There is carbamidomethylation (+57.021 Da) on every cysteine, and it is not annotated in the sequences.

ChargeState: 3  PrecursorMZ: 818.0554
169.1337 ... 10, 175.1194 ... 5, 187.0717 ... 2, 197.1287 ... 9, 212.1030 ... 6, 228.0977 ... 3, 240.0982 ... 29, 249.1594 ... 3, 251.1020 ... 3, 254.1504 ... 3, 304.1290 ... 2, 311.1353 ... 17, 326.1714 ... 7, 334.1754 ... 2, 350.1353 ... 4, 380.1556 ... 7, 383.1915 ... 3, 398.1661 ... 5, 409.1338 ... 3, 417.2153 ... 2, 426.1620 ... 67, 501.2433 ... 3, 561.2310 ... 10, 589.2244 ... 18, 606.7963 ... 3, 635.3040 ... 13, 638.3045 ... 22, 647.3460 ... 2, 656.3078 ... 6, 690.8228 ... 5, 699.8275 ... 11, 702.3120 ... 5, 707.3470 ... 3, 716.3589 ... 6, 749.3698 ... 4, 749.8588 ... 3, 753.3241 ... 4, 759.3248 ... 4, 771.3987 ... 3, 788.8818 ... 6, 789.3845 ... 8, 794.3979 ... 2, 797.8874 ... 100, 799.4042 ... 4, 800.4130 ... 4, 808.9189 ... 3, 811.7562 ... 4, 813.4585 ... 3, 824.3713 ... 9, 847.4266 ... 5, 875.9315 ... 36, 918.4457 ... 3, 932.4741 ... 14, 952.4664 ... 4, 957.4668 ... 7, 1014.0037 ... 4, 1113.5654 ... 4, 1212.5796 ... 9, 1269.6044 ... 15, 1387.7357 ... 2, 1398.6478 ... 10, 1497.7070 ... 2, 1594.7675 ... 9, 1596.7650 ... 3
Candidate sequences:
* (pyro)-QQADYIGVPVEGPYKADHYRY, probability 0.99
Elemental formula: C113H158N28O34 | Monoisotopic mass: 2451.1495 Da | Cleavages seen: 16 of 20 | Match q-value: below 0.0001 | Order not fixed by the main ion series: Q1-Q2, P13-Y14, Y19-Y21
Peak identities:
169.1337 VP-CO internal
187.0717 AD internal
197.1287 VP internal
212.1030 a2
240.0982 b2
254.1504 GVP internal
311.1353 b3
326.1714 PVE internal
334.1754 YIG internal
350.1353 ADY internal
383.1915 PVEG internal
398.1661 a4
409.1338 b4-NH3
426.1620 b4
501.2433 y3
561.2310 a5
589.2244 b5
606.7963 y9++
635.3040 y10++
638.3045 y4
690.8228 y11-H2O++
699.8275 y11++
702.3120 b6
749.3698 y12++
753.3241 y5
759.3248 b7
788.8818 y13-H2O++
789.3845 y13-H2O++ isotope
797.8874 y13++
824.3713 y6
847.4266 y14++
875.9315 y15++
932.4741 y16++
952.4664 y7
1014.0037 y17++
1212.5796 y9
1269.6044 y10
1398.6478 y11
1497.7070 y12
1594.7675 y13

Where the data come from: The sample is from Frankia alni ACN14a. Experimental condition: strain: ACN14a. Protein cleavage by trypsin. Measurements were performed with Q Exactive as the instrument.